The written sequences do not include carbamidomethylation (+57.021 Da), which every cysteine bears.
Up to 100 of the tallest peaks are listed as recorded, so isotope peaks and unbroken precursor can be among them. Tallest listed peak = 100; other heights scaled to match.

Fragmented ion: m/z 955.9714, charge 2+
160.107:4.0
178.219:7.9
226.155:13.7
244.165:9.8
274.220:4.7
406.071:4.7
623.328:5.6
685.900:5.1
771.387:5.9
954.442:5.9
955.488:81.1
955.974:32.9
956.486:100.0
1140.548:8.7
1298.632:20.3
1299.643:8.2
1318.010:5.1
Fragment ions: [(955.974, "parent++"), (1298.632, "y12"), (226.155, "y2-H2O"), (244.165, "y2"), (1140.548, "b11"), (1299.643, "y12 isotope"), (771.387, "y7")]
Candidate: GWSGPKPGFPEPTNNTPK
Certainty: toss-up

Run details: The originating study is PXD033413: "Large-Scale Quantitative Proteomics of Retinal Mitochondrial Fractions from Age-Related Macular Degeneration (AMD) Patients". Sample: Homo sapiens. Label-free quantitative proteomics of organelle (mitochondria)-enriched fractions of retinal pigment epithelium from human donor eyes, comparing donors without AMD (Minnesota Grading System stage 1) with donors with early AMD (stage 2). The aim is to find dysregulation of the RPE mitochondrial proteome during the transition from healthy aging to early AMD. Conditions of this sample: material: retinal pigment epithelium, organelle-enriched fraction; clinical group: early AMD (Minnesota Grading System stage 2). The protein sample was treated with trypsin for digestion. The spectra were recorded on Orbitrap Fusion Lumos.